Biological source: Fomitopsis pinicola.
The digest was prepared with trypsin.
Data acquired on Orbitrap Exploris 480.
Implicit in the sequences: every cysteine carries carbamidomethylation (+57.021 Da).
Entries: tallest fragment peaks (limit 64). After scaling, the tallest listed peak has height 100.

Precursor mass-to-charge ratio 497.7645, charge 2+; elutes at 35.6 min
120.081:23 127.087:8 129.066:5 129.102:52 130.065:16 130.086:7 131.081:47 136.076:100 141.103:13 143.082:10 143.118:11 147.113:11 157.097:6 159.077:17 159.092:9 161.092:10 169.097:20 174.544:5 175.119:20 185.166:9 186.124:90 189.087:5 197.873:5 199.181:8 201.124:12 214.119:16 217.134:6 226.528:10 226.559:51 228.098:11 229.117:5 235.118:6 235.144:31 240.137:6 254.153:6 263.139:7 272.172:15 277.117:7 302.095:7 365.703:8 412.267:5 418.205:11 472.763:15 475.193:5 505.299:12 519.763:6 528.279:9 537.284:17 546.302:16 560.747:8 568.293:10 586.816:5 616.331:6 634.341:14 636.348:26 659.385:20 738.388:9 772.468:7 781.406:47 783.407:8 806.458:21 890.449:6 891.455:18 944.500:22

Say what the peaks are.
147.113 = y1, 505.299 = y5, 634.341 = y6, 781.406 = y7, 214.119 = b2, 129.102 = y1-H2O, 130.086 = y1-NH3, 201.124 = y4-NH3^2, 616.331 = y6-H2O, 186.124 = a2, 120.081 = imm F

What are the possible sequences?
NVFESGTLK
Assignment confidence: 0.98
Apparently also in the isolation window: SAYVEGDILKNER (3+, m/z 498.59): 159.077 = b2, 175.119 = y1, 418.205 = y3, 546.302 = y4, 659.385 = y5, 772.468 = y6